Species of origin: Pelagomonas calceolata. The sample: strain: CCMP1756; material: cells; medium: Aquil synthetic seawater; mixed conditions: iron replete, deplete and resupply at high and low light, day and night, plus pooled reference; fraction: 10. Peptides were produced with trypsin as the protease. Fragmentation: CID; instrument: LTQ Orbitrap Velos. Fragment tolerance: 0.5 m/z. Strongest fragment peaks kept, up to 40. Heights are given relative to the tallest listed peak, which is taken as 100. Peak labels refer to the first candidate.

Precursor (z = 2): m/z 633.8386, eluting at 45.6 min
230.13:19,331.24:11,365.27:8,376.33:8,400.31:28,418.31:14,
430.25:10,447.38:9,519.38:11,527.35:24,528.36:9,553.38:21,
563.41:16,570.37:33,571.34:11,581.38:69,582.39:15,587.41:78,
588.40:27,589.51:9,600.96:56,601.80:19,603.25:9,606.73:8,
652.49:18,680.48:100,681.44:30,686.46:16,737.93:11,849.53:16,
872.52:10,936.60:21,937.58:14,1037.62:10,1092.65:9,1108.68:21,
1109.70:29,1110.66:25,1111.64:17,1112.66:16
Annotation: b1 = 331.24 | y3-NH3 = 376.33 | b2-H2O = 400.31 | b2 = 418.31 | a3 = 553.38 | b3-H2O = 563.41 | y5-NH3 = 570.37 | y5-NH3 isotope = 571.34 | b3 = 581.38 | b3 isotope = 582.39 | y5 = 587.41 | y5 isotope = 588.40 | a4 = 652.49 | b4 = 680.48 | b4 isotope = 681.44 | y6 = 686.46 | y7 = 849.53 | y8 = 936.60 | y8 isotope = 937.58 | b8 = 1092.65
Rank 1: (tmt)-TSYVPPSMR (confident)
Elemental formula: C53[13C]4H92N13[15N]O16S
Precursor error: -1.1 ppm
Backbone bonds with an ion: 5 of 8
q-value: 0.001
Protein: RRM domain-containing protein (PECAL_6P02680, A0A8J2SWG8)
Precursor neutral mass: 1265.663 Da
Order not fixed by the main ion series: P5-M8